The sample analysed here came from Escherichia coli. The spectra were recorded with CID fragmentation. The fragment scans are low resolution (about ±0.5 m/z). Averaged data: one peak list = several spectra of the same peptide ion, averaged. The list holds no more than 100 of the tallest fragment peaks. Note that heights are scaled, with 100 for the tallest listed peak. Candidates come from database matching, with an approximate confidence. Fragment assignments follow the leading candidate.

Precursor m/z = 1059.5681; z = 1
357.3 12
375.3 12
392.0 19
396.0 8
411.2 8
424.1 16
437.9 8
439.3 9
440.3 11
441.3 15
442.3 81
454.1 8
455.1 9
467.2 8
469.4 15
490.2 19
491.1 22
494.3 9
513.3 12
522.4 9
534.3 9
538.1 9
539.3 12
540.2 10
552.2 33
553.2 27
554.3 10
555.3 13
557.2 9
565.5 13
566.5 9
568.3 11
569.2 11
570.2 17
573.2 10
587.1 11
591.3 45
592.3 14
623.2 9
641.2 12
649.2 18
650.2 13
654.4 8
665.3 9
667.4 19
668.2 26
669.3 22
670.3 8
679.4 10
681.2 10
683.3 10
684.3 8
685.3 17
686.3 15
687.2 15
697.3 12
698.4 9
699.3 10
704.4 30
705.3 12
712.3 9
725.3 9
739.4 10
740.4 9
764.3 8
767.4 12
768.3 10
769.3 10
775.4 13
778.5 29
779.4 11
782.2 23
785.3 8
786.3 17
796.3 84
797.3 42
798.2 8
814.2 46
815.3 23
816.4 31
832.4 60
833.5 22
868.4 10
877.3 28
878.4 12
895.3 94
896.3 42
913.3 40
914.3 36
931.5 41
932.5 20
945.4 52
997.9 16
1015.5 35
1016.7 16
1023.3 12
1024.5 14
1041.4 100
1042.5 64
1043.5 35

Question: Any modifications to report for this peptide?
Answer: No, none to report.

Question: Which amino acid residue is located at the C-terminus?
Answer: That is lysine (K).

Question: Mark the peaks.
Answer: {"441.3": "a6", "490.2": "y4", "552.2": "b7-H2O", "591.3": "y5", "592.3": "y5 iso1", "667.4": "b8-H2O", "685.3": "b8", "704.4": "y6", "705.3": "y6 iso1", "775.4": "y7", "796.3": "b9-H2O", "797.3": "b9-H2O iso1", "832.4": "y8", "833.5": "y8 iso1", "895.3": "b10-H2O", "896.3": "b10-H2O iso1", "913.3": "b10", "931.5": "y9", "932.5": "y9 iso1"}

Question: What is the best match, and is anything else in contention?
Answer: {"GAVGALTDEVK": 0.99}